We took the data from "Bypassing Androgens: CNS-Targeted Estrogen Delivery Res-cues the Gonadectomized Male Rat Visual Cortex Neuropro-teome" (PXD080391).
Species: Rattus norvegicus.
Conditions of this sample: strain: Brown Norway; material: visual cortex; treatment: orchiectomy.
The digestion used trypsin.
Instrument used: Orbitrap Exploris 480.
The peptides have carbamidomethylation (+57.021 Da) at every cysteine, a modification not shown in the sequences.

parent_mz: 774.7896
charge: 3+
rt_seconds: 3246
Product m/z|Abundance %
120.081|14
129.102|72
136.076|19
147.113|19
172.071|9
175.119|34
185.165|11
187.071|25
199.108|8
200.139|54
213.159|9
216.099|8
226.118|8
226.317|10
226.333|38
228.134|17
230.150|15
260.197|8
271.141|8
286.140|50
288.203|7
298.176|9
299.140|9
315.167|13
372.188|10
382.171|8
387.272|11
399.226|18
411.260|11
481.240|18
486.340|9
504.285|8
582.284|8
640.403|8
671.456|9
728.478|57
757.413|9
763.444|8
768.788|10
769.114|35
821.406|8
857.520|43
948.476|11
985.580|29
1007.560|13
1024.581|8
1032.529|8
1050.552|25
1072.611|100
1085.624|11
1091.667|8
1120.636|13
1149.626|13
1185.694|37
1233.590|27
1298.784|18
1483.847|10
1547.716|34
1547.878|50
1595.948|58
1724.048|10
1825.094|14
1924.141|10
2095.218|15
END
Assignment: QVGNVTKPTVIISQEGGKVVIR
Match probability: 99%
Mods: none
Calculated mass: 2321.3431 Da
Explained intensity: 61%
Bond coverage: 15 of 21
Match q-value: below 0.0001
Source protein: Fatty acid-binding protein, brain (Fabp7, P55051)
Labelled peaks:
internal GN	172.071
y1	175.119
internal VI-CO	185.165
internal EG	187.071
internal PT	199.108
a2	200.139
internal VI	213.159
internal SQ	216.099
b2	228.134
internal TK	230.150
internal VGN	271.141
y2	288.203
internal PTV	298.176
internal NVT	315.167
internal GNVT	372.188
b4-NH3	382.171
y3	387.272
internal PTVI	411.260
b5-NH3	481.240
y4	486.340
b10-NH3²⁺	504.285
b6-NH3	582.284
y6	671.456
y7	728.478
p-H2O³⁺	768.788
p-NH3³⁺	769.114
y8	857.520
y9	985.580
b10-NH3	1007.560
b10	1024.581
y10	1072.611
b11-NH3	1120.636
y11	1185.694
y12	1298.784
y15	1595.948
y16	1724.048
y17	1825.094
y20	2095.218